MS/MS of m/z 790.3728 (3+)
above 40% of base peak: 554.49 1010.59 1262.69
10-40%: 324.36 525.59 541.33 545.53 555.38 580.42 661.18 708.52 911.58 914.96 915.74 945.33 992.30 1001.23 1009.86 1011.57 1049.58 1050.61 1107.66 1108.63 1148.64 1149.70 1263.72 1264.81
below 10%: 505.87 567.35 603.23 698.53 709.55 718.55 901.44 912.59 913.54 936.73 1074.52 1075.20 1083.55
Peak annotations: y(5) 541.33, y(8) +KED 913.54, y(9) +P 1010.59, y(9) 2+ 505.87, y(10) +P 1107.66, y(10) 2+ 554.49, y(12) 2+ +VN 661.18, y(13) 2+ +D 718.55, y(17) 2+ 945.33, y(18) 2+ +E 1009.86, b(5) 708.52, b(8) +PED 1049.58, b(8) 2+ 525.59, b(9) +V 1148.64, b(10) +N 1262.69, b(15) 2+ 914.96, y(10)-H2O 2+ 545.53, a(2) 324.36, y(9) M+1 1011.57, y(10) M+1 1108.63, b(10) M+1 1263.72
Top candidate: [Carbamidomethyl]-FFEARPEDVNPPKEDYGSSK
P(correct): 65%
Other possibilities: FFE[Carbamidomethyl]ARPEDVNPPKEDYGSSK (5%); something else (30%)
Localization is not certain.

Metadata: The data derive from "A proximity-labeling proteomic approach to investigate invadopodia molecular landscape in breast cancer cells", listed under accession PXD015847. Source organism: Homo sapiens. The sample: strain: MDA-MB-231; material: cells; extract: avidin pulldown of biotinylated proteins. The peptides result from digestion with trypsin. The mass spectrometer used for acquisition was LTQ Orbitrap Velos. Low-resolution MS/MS; allow 0.5 m/z on fragment masses.